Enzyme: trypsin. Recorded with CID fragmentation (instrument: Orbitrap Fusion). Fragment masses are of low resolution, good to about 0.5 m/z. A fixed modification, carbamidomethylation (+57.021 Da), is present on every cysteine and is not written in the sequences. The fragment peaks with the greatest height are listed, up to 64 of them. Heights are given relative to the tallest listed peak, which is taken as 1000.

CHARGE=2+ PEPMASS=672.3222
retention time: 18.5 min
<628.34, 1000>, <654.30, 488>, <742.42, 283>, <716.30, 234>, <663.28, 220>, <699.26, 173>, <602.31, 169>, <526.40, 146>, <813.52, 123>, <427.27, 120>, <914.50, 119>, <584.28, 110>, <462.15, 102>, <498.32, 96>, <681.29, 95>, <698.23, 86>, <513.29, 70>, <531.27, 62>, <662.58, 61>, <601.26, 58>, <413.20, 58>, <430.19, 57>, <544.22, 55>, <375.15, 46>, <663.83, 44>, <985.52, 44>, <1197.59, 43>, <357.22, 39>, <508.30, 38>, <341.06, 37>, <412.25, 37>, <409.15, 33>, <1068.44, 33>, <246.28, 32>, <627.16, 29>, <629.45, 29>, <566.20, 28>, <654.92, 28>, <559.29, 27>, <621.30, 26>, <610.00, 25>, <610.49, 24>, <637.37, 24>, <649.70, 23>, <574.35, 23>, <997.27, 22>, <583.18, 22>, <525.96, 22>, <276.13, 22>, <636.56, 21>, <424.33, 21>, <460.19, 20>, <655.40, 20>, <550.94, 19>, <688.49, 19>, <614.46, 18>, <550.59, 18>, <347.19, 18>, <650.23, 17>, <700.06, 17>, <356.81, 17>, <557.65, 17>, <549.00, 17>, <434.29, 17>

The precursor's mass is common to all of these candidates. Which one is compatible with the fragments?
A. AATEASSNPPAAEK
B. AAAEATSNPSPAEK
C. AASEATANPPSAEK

Candidate C.

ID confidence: 99%
Interpreted peaks: 276.13 = y2; 347.19 = y3; 412.25 = b5-H2O; 413.20 = b5-NH3; 430.19 = b5; 434.29 = y4; 574.35 = a7; 584.28 = b7-H2O; 602.31 = b7; 628.34 = y6; 629.45 = y6 M+1; 663.28 = precursor-H2O²⁺; 698.23 = b8-H2O; 699.26 = b8-NH3; 700.06 = b8-NH3 M+1; 716.30 = b8; 742.42 = y7; 813.52 = y8; 914.50 = y9; 985.52 = y10; 1068.44 = b12; 1197.59 = b13